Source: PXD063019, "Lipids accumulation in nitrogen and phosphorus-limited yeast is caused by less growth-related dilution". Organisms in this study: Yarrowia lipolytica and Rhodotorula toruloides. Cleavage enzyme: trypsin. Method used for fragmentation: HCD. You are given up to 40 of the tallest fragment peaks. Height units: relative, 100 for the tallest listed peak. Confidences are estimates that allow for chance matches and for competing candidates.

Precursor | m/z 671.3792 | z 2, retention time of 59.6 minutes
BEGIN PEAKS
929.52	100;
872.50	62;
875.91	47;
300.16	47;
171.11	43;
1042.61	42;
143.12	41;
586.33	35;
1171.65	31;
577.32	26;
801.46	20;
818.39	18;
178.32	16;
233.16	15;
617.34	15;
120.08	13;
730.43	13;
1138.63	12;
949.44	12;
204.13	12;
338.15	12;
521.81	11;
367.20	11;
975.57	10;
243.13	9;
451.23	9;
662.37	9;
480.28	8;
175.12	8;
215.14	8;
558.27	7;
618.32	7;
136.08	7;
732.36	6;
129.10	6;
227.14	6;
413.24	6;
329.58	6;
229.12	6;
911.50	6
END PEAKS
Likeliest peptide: AVELGAAIHLYGK
Posterior probability: 99%
Lower-ranked matches: none
PTMs: none
Interpreted peaks:
129.10 y1-H2O
136.08 imm. Y
143.12 a2
171.11 b2
204.13 y2
215.14 internal EL-CO
229.12 internal VE
243.13 internal EL
300.16 b3
367.20 y3
413.24 b4
480.28 y4
521.81 y10(2+)
577.32 y11-H2O(2+)
586.33 y11(2+)
617.34 y5
662.37 precursor-H2O(2+)
730.43 y6
801.46 y7
872.50 y8
929.52 y9
975.57 b10
1042.61 y10
1138.63 b11
1171.65 y11